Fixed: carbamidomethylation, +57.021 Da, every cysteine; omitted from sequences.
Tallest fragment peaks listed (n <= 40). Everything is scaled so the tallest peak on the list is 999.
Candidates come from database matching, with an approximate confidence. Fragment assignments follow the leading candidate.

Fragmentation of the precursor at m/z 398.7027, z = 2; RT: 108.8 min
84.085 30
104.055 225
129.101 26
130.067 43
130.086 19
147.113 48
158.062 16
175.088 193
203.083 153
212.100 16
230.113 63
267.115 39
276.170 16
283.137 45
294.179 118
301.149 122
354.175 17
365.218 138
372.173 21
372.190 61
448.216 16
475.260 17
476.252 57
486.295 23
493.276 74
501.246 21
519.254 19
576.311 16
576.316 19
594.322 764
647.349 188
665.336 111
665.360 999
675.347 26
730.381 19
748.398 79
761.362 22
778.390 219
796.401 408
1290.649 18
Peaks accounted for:
| m/z | ion |
|---|---|
| 665.360 | y6 |
| 594.322 | y5 |
| 796.401 | precursor |
| 104.055 | immonium M |
| 175.088 | a2 |
| 647.349 | y6-H2O |
| 203.083 | b2 |
| 365.218 | y3 |
| 301.149 | int. ATQ |
| 294.179 | y2 |
| 493.276 | y4 |
| 230.113 | int. TQ |
| 372.190 | int. ATQA |
| 476.252 | y4-NH3 |
| 147.113 | y1 |
| 283.137 | int. ATQ-H2O |
| 129.101 | y1-H2O |
| 130.086 | y1-NH3 |
| 576.316 | y5-H2O |
| 448.216 | int. TQAF |
| 212.100 | int. TQ-H2O |
| 276.170 | y2-H2O |
Proposed sequence: MATQAFK
Confidence in the match: almost certain, 99%
PTMs: none; Formula: C35H57N9O10S; Calculated monoisotopic mass: 795.3949 Da; Precursor error: -5.1 ppm; Bonds covered: 6 of 6; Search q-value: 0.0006; Protein: Putative beta-lactamase HcpD (hcpD, O24968); Protein positions: 34-40; Precursor neutral mass: 795.391 Da; Order taken from the database: none

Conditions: Recorded for this sample: organism: Helicobacter pylori. Proteolysis was carried out with trypsin.